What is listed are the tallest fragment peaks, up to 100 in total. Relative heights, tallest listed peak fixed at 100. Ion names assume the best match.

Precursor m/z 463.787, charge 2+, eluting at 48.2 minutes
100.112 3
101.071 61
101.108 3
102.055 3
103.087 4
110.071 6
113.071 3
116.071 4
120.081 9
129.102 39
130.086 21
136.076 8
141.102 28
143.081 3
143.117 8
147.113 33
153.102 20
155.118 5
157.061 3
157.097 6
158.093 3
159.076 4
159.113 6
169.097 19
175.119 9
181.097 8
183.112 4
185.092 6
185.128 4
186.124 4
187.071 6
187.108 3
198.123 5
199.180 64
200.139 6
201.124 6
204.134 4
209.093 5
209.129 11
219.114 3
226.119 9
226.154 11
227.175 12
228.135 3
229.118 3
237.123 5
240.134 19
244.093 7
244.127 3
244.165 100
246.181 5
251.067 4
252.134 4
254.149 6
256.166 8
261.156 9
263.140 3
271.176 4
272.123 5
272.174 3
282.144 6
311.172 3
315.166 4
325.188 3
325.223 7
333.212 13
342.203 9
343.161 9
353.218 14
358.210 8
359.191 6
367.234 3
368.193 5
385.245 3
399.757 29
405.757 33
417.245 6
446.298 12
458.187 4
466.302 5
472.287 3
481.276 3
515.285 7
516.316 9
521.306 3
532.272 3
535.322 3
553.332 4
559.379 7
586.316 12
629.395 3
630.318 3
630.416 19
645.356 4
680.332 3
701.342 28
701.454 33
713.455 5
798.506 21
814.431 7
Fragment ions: 147.113 y1, 246.181 y2, 333.212 y3, 446.298 y4, 559.379 y5, 630.416 y6, 701.454 y7, 798.506 y8, 399.757 y8^2, 226.119 b2, 368.193 b4, 481.276 b5, 129.102 y1-18, 130.086 y1-17, 101.071 a1, 198.123 a2, 240.134 int. PAA, 256.166 int. AAI, 353.218 int. PAAI, 385.245 int. AIIS, 466.302 int. PAAII, 553.332 int. PAAIIS, 101.108 imm. K
Call: [Carbamidomethyl]-APAAIISVK
Reliability: high, 90%
Other possibilities: -
Molecular formula: C42H75N11O12 | Monoisotopic mass: 925.5597 Da | Backbone bonds with an ion: 8 of 8 | Measured neutral mass: 925.559 Da

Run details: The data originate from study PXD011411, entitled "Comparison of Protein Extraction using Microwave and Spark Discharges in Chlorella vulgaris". Origin (species): Chlorella vulgaris. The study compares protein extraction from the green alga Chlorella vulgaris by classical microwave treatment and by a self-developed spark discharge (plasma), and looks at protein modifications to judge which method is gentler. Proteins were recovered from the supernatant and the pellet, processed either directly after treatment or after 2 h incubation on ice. The protease used was trypsin. Instrument: Q Exactive (fragmentation by HCD).